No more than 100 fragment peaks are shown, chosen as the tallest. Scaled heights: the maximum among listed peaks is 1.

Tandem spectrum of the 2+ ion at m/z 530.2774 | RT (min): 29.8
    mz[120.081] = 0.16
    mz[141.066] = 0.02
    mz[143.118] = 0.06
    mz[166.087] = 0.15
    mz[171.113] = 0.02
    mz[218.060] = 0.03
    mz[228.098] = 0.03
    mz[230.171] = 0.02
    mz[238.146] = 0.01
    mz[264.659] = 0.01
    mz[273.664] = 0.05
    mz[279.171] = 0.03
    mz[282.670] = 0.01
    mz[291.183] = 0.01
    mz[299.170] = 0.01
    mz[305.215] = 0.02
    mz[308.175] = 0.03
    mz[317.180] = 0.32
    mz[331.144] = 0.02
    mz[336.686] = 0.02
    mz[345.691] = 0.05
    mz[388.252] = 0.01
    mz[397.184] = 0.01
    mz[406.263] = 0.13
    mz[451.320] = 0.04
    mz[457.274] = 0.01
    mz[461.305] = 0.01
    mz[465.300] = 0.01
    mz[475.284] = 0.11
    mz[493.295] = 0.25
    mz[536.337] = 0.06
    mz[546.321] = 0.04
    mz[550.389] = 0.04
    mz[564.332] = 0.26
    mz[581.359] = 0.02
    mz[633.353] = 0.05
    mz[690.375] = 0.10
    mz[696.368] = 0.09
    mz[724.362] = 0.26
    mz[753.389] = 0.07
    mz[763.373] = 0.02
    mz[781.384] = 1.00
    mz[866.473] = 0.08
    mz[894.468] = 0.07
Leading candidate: [TMTpro]-TSAC[Carbamidomethyl]GLF, 0.99
Modified residues: a TMTpro tag on the N-terminus and carbamidomethylation on C4
Formula: C40[13C]7H75N9[15N]2O14S
Calculated mass: 1058.5391 Da
Explained intensity: 77%
Neutral mass: 1058.540 Da
Order taken from the database: none
Peak labels: 166.09 (y1 +F), 279.17 (y2 +L), 406.26 (b1 +[TMTpro]-T), 493.30 (b2 +S), 564.33 (b3 +A), 724.36 (b4 +C[Carbamidomethyl]), 781.38 (b5 +G), 894.47 (b6 +L), 475.28 (b2-18), 546.32 (b3-18), 763.37 (b5-18), 465.30 (a2), 536.34 (a3), 696.37 (a4), 753.39 (a5), 866.47 (a6), 143.12 (int(GL-28)), 171.11 (int(GL)), 218.06 (int(C[Carbamidomethyl]G)), 331.14 (int(C[Carbamidomethyl]GL)), 120.08 (imm(F)), 305.22 (cleaved tag)

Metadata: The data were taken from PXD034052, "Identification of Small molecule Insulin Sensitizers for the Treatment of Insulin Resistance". The sample under study is from Mus musculus. Experimental condition: multiplex: pooled TMTpro-16plex channels of mixed experimental conditions. The protease here was trypsin. Instrument: Orbitrap Eclipse, HCD.